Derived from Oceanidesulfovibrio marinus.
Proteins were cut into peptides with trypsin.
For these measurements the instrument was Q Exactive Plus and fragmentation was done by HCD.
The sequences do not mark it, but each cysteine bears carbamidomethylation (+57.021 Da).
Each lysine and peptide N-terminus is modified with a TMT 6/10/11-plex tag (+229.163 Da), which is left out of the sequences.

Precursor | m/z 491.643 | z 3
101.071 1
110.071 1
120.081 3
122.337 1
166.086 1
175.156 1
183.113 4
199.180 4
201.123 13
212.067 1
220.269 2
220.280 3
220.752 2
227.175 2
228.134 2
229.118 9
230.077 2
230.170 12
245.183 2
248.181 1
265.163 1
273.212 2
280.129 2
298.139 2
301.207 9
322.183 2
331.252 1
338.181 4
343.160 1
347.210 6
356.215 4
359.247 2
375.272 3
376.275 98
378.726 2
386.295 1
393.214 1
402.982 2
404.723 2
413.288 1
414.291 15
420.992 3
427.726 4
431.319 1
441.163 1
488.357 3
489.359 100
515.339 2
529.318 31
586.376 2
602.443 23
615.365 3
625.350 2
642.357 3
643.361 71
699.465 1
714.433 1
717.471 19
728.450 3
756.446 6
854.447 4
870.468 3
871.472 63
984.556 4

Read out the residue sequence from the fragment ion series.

The precursor at m/z 491.643 with charge 3+ has a neutral mass of 1471.907 Da.

Start at 19.018 (water plus a proton) and follow the y series from the C-terminus:
y1 376.275: +357.257 = K(+229.16)
y2 489.359: +113.084 = L/I
y3 602.443: +113.084 = L/I
y4 717.471: +115.028 = D
What is left from the last y ion to MH+: 755.44 = an unread stretch

The b-ion series, read from the N-terminus, with a start of 1.007 (one proton):
b1 301.207: +300.200 = A with the terminal +229.16
b2 414.291: +113.084 = L/I
b3 529.318: +115.027 = D
b4 643.361: +114.043 = N
b5 756.446: +113.085 = L/I
b6 871.472: +115.026 = D
b7 984.556: +113.084 = L/I
The gap from the last b ion to the whole peptide (MH+, less water) is 470.35, which corresponds to possibly K(+229.16) + L/I

Peptide: ALDNLDILK | calculated mass: 1471.902 Da. The ladders do not distinguish L from I.

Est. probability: 99%
Peaks accounted for: 489.359 [y2] | 376.275 [y1] | 643.361 [b4] | 871.472 [b6] | 529.318 [b3] | 602.443 [y3] | 717.471 [y4] | 414.291 [b2] | 201.123 [internal LD-CO] | 230.170 [cleaved tag] | 229.118 [internal LD] | 301.207 [b1] | 756.446 [b5] | 199.180 [internal IL-CO] | 854.447 [b6-NH3] | 984.556 [b7] | 615.365 [a4] | 728.450 [a5] | 245.183 [y2^2] | 230.077 [internal DN] | 227.175 [internal IL] | 625.350 [b4-H2O] | 359.247 [y1-NH3] | 273.212 [a1] | 228.134 [internal NL] | 386.295 [a2] | 699.465 [y4-H2O] | 343.160 [internal LDN]